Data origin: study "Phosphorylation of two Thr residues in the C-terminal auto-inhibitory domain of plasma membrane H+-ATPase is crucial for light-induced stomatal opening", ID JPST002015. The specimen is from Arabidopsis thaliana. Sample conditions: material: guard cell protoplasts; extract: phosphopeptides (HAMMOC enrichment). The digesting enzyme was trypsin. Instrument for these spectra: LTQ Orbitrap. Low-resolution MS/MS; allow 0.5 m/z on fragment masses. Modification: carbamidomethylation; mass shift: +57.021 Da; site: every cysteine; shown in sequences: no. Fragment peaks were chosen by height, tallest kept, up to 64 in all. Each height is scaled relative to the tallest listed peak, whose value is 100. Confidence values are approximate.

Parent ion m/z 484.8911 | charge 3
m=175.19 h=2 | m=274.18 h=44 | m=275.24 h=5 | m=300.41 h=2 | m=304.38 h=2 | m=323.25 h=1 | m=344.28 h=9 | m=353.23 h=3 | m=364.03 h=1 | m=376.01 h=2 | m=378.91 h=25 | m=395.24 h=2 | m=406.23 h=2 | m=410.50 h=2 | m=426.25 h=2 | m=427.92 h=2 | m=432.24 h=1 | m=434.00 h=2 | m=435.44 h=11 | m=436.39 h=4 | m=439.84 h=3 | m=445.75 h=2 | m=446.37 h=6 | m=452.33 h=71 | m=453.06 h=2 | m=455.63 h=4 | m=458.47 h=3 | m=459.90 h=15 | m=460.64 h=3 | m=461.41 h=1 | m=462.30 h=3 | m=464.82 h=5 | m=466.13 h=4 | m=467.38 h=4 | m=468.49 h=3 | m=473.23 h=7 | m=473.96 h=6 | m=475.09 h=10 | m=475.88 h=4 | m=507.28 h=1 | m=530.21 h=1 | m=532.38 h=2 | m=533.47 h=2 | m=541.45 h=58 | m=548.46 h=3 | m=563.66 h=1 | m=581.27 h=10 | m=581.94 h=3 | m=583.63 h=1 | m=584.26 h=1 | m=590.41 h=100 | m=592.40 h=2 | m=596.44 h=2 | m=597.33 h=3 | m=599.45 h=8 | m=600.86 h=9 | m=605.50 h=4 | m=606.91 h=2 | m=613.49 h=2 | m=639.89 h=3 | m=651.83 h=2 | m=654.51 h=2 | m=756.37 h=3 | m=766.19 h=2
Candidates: {"RRDGSDS(ph)PIDVR": "98%"}
Modifications: phosphorylation on S7 | Monoisotopic mass: 1451.6518 Da | Error: -0.2 ppm | Share of listed intensity explained: 65% | Bonds covered: 3 of 11 | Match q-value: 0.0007 | Measured neutral mass: 1451.651 Da | Order not fixed by the main ion series: R1-D6, P8-D10, V11-R12
Assignments:
* 274.18 = y2
* 344.28 = b6++
* 378.91 = b7-H3PO4++
* 452.33 = p-H3PO4+++
* 541.45 = b10-H3PO4++
* 581.27 = y5-H2O or b10-H2O++
* 590.41 = b10++
* 599.45 = y5
* 756.37 = b7-H3PO4